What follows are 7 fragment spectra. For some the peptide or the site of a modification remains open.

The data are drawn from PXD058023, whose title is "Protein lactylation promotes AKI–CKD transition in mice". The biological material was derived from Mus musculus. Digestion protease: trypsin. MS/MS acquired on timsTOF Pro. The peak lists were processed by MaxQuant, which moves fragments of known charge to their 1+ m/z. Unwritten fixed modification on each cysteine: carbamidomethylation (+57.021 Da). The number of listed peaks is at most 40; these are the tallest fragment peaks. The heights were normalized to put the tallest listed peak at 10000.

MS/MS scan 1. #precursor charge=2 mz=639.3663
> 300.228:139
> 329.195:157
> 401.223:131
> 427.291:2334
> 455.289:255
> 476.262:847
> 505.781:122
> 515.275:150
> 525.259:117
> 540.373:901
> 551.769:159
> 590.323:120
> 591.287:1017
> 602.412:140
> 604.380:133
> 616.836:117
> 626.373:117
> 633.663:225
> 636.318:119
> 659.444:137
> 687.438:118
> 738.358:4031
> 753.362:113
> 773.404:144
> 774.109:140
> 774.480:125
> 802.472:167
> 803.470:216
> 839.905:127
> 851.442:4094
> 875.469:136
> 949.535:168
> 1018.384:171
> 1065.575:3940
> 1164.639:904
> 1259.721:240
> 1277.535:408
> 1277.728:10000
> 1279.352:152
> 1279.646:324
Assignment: LVK[+86.0368]LFDFPGR
ID confidence: probable, 90%
Other candidates: none
Error: +0.1 ppm; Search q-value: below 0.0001
Ion assignments:
> 300.228:139 <?>
> 329.195:157 <y3>
> 401.223:131 <?>
> 427.291:2334 <b3>
> 455.289:255 <?>
> 476.262:847 <y4>
> 505.781:122 <?>
> 515.275:150 <?>
> 525.259:117 <?>
> 540.373:901 <b4>
> 551.769:159 <?>
> 590.323:120 <?>
> 591.287:1017 <y5>
> 602.412:140 <?>
> 604.380:133 <?>
> 616.836:117 <?>
> 626.373:117 <?>
> 633.663:225 <?>
> 636.318:119 <?>
> 659.444:137 <a5>
> 687.438:118 <b5>
> 738.358:4031 <y6>
> 753.362:113 <?>
> 773.404:144 <?>
> 774.109:140 <?>
> 774.480:125 <a6>
> 802.472:167 <b6>
> 803.470:216 <?>
> 839.905:127 <?>
> 851.442:4094 <y7>
> 875.469:136 <?>
> 949.535:168 <b7>
> 1018.384:171 <?>
> 1065.575:3940 <y8>
> 1164.639:904 <y9>
> 1259.721:240 <?>
> 1277.535:408 <?>
> 1277.728:10000 <prec>
> 1279.352:152 <?>
> 1279.646:324 <?>

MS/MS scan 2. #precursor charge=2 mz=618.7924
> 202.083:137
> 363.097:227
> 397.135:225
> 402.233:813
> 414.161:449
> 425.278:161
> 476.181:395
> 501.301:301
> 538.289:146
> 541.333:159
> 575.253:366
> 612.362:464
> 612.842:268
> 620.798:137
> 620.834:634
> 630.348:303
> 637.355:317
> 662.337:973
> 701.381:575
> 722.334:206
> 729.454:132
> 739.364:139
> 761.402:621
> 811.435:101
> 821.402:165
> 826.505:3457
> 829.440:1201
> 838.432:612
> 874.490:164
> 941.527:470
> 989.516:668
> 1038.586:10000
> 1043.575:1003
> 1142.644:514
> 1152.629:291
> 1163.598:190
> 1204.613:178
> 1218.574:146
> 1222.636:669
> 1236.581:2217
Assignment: SCDLVGEK[+86.0368]DK
ID confidence: outside chance, 30%
Other candidates: SCDLVGEKDK[+86.0368] [outside chance, 5%]
Ion assignments (best match):
> 202.083:137 <?>
> 363.097:227 <b3>
> 397.135:225 <?>
> 402.233:813 <?>
> 414.161:449 <?>
> 425.278:161 <?>
> 476.181:395 <b4>
> 501.301:301 <?>
> 538.289:146 <?>
> 541.333:159 <?>
> 575.253:366 <b5>
> 612.362:464 <?>
> 612.842:268 <?>
> 620.798:137 <?>
> 620.834:634 <?>
> 630.348:303 <?>
> 637.355:317 <?>
> 662.337:973 <y5>
> 701.381:575 <?>
> 722.334:206 <?>
> 729.454:132 <?>
> 739.364:139 <?>
> 761.402:621 <y6>
> 811.435:101 <?>
> 821.402:165 <?>
> 826.505:3457 <?>
> 829.440:1201 <?>
> 838.432:612 <?>
> 874.490:164 <y7>
> 941.527:470 <?>
> 989.516:668 <y8>
> 1038.586:10000 <?>
> 1043.575:1003 <?>
> 1142.644:514 <?>
> 1152.629:291 <?>
> 1163.598:190 <?>
> 1204.613:178 <?>
> 1218.574:146 <?>
> 1222.636:669 <?>
> 1236.581:2217 <prec>

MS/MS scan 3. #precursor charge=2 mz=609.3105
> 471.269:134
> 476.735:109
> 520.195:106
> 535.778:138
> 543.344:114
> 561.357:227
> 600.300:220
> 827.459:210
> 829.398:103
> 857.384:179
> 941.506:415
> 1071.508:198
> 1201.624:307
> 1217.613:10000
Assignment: FENEHSLK[+86.0368]K
ID confidence: uncertain, 40%
Other candidates: none
Ion assignments:
> 471.269:134 <?>
> 476.735:109 <?>
> 520.195:106 <b4>
> 535.778:138 <y8(2+)>
> 543.344:114 <y4-H2O>
> 561.357:227 <y4>
> 600.300:220 <prec-H2O(2+)>
> 827.459:210 <y6>
> 829.398:103 <?>
> 857.384:179 <b7>
> 941.506:415 <y7>
> 1071.508:198 <b8>
> 1201.624:307 <?>
> 1217.613:10000 <prec>

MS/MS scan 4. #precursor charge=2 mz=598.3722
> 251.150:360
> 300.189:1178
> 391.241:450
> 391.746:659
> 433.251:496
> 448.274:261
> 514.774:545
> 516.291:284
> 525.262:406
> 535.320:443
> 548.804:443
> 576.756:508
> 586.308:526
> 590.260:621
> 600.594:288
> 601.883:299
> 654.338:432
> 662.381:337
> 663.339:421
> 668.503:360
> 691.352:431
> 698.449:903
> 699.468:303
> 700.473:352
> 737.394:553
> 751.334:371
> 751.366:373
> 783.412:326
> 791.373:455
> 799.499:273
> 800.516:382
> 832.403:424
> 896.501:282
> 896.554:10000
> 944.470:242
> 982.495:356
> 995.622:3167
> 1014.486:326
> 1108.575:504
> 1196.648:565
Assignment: SIVPTPVK[+86.0368]IR
ID confidence: uncertain, 40%
Other candidates: none
Ion assignments:
> 251.150:360 <?>
> 300.189:1178 <b3>
> 391.241:450 <y6-H2O(2+)>
> 391.746:659 <y6-NH3(2+)>
> 433.251:496 <?>
> 448.274:261 <?>
> 514.774:545 <?>
> 516.291:284 <?>
> 525.262:406 <?>
> 535.320:443 <?>
> 548.804:443 <?>
> 576.756:508 <?>
> 586.308:526 <?>
> 590.260:621 <?>
> 600.594:288 <?>
> 601.883:299 <?>
> 654.338:432 <?>
> 662.381:337 <?>
> 663.339:421 <?>
> 668.503:360 <?>
> 691.352:431 <?>
> 698.449:903 <y5>
> 699.468:303 <?>
> 700.473:352 <?>
> 737.394:553 <?>
> 751.334:371 <?>
> 751.366:373 <?>
> 783.412:326 <?>
> 791.373:455 <?>
> 799.499:273 <y6>
> 800.516:382 <?>
> 832.403:424 <?>
> 896.501:282 <?>
> 896.554:10000 <y7>
> 944.470:242 <?>
> 982.495:356 <?>
> 995.622:3167 <y8>
> 1014.486:326 <?>
> 1108.575:504 <?>
> 1196.648:565 <?>

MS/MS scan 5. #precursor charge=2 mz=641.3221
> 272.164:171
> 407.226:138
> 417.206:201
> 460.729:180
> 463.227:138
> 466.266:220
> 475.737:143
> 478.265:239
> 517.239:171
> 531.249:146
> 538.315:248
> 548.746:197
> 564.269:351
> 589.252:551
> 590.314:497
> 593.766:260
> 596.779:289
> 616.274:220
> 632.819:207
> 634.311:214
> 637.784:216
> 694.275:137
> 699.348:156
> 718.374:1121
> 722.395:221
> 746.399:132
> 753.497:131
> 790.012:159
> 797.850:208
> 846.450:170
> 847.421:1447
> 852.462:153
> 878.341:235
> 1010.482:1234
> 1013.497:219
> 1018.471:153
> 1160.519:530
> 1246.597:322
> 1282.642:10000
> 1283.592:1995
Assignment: GK[+86.0368]YEGASAEVGK
ID confidence: uncertain, 40%
Other candidates: none
Ion assignments:
> 272.164:171 <b2>
> 407.226:138 <a3>
> 417.206:201 <?>
> 460.729:180 <?>
> 463.227:138 <?>
> 466.266:220 <?>
> 475.737:143 <?>
> 478.265:239 <?>
> 517.239:171 <?>
> 531.249:146 <b10-NH3(2+)>
> 538.315:248 <?>
> 548.746:197 <?>
> 564.269:351 <b4>
> 589.252:551 <?>
> 590.314:497 <y6>
> 593.766:260 <?>
> 596.779:289 <?>
> 616.274:220 <?>
> 632.819:207 <?>
> 634.311:214 <?>
> 637.784:216 <?>
> 694.275:137 <?>
> 699.348:156 <?>
> 718.374:1121 <y8>
> 722.395:221 <?>
> 746.399:132 <?>
> 753.497:131 <?>
> 790.012:159 <?>
> 797.850:208 <?>
> 846.450:170 <?>
> 847.421:1447 <y9>
> 852.462:153 <?>
> 878.341:235 <?>
> 1010.482:1234 <y10>
> 1013.497:219 <?>
> 1018.471:153 <?>
> 1160.519:530 <?>
> 1246.597:322 <?>
> 1282.642:10000 <?>
> 1283.592:1995 <?>

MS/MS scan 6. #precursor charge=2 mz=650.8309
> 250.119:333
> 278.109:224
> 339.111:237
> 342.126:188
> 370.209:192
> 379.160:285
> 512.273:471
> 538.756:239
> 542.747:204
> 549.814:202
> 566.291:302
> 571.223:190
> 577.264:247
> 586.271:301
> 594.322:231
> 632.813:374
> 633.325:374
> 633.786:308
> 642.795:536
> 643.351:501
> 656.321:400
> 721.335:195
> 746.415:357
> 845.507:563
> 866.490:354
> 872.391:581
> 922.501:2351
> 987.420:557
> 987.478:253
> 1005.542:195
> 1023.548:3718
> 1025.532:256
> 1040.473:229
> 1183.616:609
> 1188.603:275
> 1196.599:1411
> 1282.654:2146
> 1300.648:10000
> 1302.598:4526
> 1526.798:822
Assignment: unidentified

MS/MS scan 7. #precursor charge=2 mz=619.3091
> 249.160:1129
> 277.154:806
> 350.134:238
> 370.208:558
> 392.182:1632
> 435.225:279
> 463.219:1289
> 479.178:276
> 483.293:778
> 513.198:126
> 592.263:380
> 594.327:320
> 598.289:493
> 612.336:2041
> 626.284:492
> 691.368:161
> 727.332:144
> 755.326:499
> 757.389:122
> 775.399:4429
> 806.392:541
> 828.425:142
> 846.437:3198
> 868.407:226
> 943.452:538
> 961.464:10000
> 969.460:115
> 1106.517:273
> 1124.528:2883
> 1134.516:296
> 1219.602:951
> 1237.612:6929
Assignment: LYDAYELK[+86.0368]H
ID confidence: probable, 90%
Other candidates: none
Error: +0.8 ppm; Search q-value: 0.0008; Cleavage: one end was not made by the enzyme
Ion assignments:
> 249.160:1129 <a2>
> 277.154:806 <b2>
> 350.134:238 <int. YDA>
> 370.208:558 <y2>
> 392.182:1632 <b3>
> 435.225:279 <a4>
> 463.219:1289 <b4>
> 479.178:276 <int. DAYE>
> 483.293:778 <y3>
> 513.198:126 <int. YDAY>
> 592.263:380 <?>
> 594.327:320 <y4-H2O>
> 598.289:493 <a5>
> 612.336:2041 <y4>
> 626.284:492 <b5>
> 691.368:161 <?>
> 727.332:144 <a6>
> 755.326:499 <b6>
> 757.389:122 <y5-H2O>
> 775.399:4429 <y5>
> 806.392:541 <?>
> 828.425:142 <y6-H2O>
> 846.437:3198 <y6>
> 868.407:226 <b7>
> 943.452:538 <y7-H2O>
> 961.464:10000 <y7>
> 969.460:115 <?>
> 1106.517:273 <y8-H2O>
> 1124.528:2883 <y8>
> 1134.516:296 <?>
> 1219.602:951 <?>
> 1237.612:6929 <prec>